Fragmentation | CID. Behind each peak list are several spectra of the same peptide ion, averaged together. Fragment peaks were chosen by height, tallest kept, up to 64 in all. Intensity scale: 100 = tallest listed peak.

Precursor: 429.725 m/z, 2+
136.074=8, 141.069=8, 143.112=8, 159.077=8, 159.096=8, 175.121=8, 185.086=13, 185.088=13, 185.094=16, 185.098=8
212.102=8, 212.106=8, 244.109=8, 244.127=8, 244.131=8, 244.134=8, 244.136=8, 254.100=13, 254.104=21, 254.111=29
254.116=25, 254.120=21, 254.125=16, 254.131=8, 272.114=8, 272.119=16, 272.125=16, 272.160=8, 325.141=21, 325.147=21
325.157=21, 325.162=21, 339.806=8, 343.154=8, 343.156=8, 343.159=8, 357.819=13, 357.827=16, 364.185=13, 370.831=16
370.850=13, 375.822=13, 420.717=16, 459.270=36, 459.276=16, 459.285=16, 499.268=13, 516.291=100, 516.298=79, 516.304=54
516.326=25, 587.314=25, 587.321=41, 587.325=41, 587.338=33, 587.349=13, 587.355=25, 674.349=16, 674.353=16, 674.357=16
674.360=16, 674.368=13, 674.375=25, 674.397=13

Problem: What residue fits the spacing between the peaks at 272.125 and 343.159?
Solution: Gap 71.034: alanine (A), residue mass 71.037.

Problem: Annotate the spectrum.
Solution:
516.291  y6
587.325  y7
459.270  y5
254.116  b3-18
325.147  b4-18
185.094  b2
272.125  b3
420.717  precursor-18^2
674.357  y8
364.185  y9-18^2
499.268  y6-17
175.121  y1
244.131  a3
343.159  b4

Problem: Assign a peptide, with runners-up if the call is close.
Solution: {"[Acetyl]-AASAGGGAVR": 0.99}

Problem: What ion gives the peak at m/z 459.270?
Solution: The ion at m/z 459.270 is y5, corresponding to the last 5 residues (GGAVR), charge 1+.